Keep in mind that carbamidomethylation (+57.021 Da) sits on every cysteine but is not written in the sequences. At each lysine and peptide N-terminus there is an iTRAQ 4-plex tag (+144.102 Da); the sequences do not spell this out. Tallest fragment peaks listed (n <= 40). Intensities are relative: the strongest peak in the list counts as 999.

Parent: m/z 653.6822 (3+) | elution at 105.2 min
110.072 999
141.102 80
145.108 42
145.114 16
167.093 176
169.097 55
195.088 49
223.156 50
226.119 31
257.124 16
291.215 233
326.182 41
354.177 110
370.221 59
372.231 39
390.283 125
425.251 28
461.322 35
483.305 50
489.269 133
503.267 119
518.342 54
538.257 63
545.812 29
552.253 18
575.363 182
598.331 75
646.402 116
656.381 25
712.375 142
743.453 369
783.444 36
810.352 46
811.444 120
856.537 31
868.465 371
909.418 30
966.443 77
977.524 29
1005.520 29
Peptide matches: {"VGS(+79.97)LDNVGHLPAGGAVK": 0.99}
Calculated monoisotopic mass: 1958.0230 Da | Precursor mass error: +0.9 ppm | Share of listed intensity explained: 90% | Bond coverage: 11 of 16 | From protein: Microtubule-associated protein 4 (Map4, P27546) | Location: 1044-1060 | Species: Mus musculus | Observed mass: 1958.025 Da | Order taken from the database: V1-N6
Explained peaks: imm(H) (110.072), int(PA-CO) (141.102), intact tag (145.108), int(GH-CO) (167.093), int(PA) (169.097), int(GH) (195.088), int(PAG) (226.119), int(AGGA) (257.124), y1 (291.215), int(PAGGA) (354.177), b3-H3PO4 (370.221), y7²⁺ (372.231), y2 (390.283), y3 (461.322), b4-H3PO4 (483.305), b9-H3PO4²⁺ (503.267), y4 (518.342), b9²⁺ (552.253), y5 (575.363), b5-H3PO4 (598.331), y6 (646.402), b6-H3PO4 (712.375), y7 (743.453), b6 (810.352), b7-H3PO4 (811.444), y8 (856.537), b8-H3PO4 (868.465), b7 (909.418), b8 (966.443), b9-H3PO4 (1005.520)

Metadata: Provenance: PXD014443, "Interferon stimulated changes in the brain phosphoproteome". The sample under study is from Mus musculus. Conditions of this sample: material: primary astrocytes; extract: singly phosphorylated peptides; fraction: 2. Peptides were produced with trypsin as the protease. These spectra were measured on Q Exactive.